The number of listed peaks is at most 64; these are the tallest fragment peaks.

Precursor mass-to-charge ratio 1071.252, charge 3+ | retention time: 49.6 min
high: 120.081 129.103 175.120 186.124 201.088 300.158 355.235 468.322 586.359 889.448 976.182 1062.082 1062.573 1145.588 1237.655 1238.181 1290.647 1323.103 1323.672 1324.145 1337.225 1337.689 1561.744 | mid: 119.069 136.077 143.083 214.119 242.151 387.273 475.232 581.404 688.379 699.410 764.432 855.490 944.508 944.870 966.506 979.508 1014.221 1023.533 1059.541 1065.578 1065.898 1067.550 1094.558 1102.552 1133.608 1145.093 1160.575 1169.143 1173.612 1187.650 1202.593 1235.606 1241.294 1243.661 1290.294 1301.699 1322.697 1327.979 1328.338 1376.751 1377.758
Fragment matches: 175.120 -> y1 +R, 387.273 -> y3 +VL, 855.490 -> y16²⁺, 1062.573 -> y19²⁺ +WLD, 1133.608 -> y21²⁺ +AA, 1169.143 -> y22²⁺ +A, 1237.655 -> y23²⁺ +H, 1301.699 -> y24²⁺ +Q, 1337.225 -> y25²⁺ +A, 1290.647 -> b26-NH3²⁺, 1065.578 -> precursor-NH3³⁺
Plausible peptides:
  ATGPVIAQHAAAWLDAPEALAAVRSELDVLR (strong)
Formula: C143H231N41O43; Monoisotopic mass: 3210.7149 Da; Matched intensity: 19%; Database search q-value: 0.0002; Organism: Nitratidesulfovibrio vulgaris; Residues the ladder does not order: A1-I6, W13-D15, A16-D28, V29-L30
Looks chimeric with: AAVILISDGEANVGMDPVTAAK (2+), giving 143.083 -> b2, 242.151 -> b3, 355.235 -> b4, 468.322 -> b5, 581.404 -> b6, 586.359 -> y6, 889.448 -> y9

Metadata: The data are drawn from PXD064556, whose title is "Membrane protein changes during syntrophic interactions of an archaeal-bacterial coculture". Organisms in this study: Nitratidesulfovibrio vulgaris str. Hildenborough and Methanococcus maripaludis S2. Sample conditions: material: whole cells; medium: CCMA medium, anaerobic, 37 °C; time: stationary phase. Proteolysis: trypsin. Instrument used: Orbitrap Exploris 480. Fragmentation used: HCD.